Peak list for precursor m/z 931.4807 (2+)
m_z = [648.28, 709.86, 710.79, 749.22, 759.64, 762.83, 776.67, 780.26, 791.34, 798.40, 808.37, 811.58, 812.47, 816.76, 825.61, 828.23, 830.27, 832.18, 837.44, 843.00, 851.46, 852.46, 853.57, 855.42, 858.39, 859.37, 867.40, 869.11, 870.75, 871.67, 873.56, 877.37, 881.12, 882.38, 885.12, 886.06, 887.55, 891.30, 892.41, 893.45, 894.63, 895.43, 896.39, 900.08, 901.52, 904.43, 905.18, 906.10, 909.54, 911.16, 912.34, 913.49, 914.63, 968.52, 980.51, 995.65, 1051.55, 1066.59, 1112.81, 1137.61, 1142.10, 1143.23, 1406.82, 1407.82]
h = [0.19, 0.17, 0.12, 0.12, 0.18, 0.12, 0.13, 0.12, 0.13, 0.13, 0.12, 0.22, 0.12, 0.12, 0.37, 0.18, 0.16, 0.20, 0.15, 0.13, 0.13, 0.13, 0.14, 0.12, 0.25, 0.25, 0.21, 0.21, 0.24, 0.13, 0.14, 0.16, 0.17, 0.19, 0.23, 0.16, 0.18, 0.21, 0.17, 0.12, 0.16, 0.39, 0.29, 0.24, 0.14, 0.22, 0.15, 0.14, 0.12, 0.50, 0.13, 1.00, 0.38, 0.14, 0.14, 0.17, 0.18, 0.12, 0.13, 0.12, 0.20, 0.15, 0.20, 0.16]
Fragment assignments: y6 648.28, y8 882.38, y10 1066.59, y11 1137.61, y14 1406.82, y16++ 825.61, b9 867.40, b10 980.51, b11 1051.55, y14 13C 1407.82
Assignment: VINEPTAAALAYGLDKSE
Posterior probability: 0.99
Modified residues: none
Chemical formula: C82H132N20O29
Monoisotopic mass: 1860.9469 Da
Precursor mass error: -0.0 ppm
Bond coverage: 8 of 17
Residues the ladder does not order: V1-I2, N3-E4, P5-A7, G13-E18

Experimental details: Species sampled: Chlorocebus aethiops. Protease: trypsin. Instrument used: Orbitrap Fusion. Fragmentation used: CID. Fragment m/z values are accurate only to about 0.5.